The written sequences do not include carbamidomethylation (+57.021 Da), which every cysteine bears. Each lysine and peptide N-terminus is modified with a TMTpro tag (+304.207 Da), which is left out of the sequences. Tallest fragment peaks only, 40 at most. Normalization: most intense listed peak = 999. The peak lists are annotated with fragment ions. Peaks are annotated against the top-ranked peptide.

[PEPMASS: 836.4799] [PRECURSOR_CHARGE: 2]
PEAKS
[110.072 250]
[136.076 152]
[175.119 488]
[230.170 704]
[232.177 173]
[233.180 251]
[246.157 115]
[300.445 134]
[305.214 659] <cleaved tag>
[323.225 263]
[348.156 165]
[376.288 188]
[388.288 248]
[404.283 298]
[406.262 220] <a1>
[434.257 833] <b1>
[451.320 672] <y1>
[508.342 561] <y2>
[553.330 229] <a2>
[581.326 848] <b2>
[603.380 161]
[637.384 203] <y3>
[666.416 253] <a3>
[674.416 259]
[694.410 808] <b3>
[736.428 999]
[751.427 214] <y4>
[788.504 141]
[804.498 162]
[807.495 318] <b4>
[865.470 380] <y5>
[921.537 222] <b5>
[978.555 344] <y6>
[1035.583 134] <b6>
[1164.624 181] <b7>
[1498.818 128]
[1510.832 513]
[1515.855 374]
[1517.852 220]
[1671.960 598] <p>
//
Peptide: EFILNNEGK
How sure: very strong
Runners-up: none in contention
Modified residues: only the fixed ones
Calculated mass: 1670.9489 Da
Mass error: -2.2 ppm
Cleavages seen: 8 of 8

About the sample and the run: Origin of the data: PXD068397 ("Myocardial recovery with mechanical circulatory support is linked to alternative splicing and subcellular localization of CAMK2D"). The sample is from Homo sapiens. The digestion used trypsin. The mass spectrometer was Q Exactive HF-X. The software merged each recognised isotope cluster into one peak at charge 1.